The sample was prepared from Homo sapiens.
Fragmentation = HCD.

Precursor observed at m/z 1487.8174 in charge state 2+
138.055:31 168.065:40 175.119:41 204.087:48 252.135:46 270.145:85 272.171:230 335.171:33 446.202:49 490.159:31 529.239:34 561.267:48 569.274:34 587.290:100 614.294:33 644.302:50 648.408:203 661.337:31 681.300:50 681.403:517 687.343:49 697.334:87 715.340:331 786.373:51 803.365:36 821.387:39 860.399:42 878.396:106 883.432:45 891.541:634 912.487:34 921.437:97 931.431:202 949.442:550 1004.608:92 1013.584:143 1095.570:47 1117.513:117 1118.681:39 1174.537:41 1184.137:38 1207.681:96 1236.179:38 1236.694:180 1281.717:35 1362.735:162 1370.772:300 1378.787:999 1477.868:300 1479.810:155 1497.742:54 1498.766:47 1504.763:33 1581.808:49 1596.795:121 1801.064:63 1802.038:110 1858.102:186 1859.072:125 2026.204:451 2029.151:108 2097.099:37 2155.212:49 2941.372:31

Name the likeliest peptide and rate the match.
{"AYPATGPYGAPAGPLIVPYNLPLPGGVVPR": "99%"}

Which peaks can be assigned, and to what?
| m/z | ion |
|---|---|
| 175.12 | y1 |
| 272.17 | y2 |
| 681.40 | y7 |
| 891.54 | y9 |
| 1004.61 | y10 |
| 1118.68 | y11 |
| 1281.72 | y12 |
| 1378.79 | y13 |
| 1477.87 | y14 |
| 1801.06 | y17 |
| 1858.10 | y18 |
| 2026.20 | y20 |
| 1013.58 | y20 2+ |
| 1207.68 | y24 2+ |
| 1236.18 | y25 2+ |
| 1370.77 | y28 2+ |
| 561.27 | b6 |
| 821.39 | b8 |
| 878.40 | b9 |
| 949.44 | b10 |
| 1117.51 | b12 |
| 1174.54 | b13 |
| 803.37 | b8-H2O |
| 860.40 | b9-H2O |
| 931.43 | b10-H2O |
| 252.14 | internal PAT-H2O |
| 270.15 | internal PAT |

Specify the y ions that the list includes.
y1, y2, y7, y9, y10, y11, y12, y13, y14, y17, y18, y20, y24, y25 and y28.

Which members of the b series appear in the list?
b6, b8, b9, b10, b12 and b13.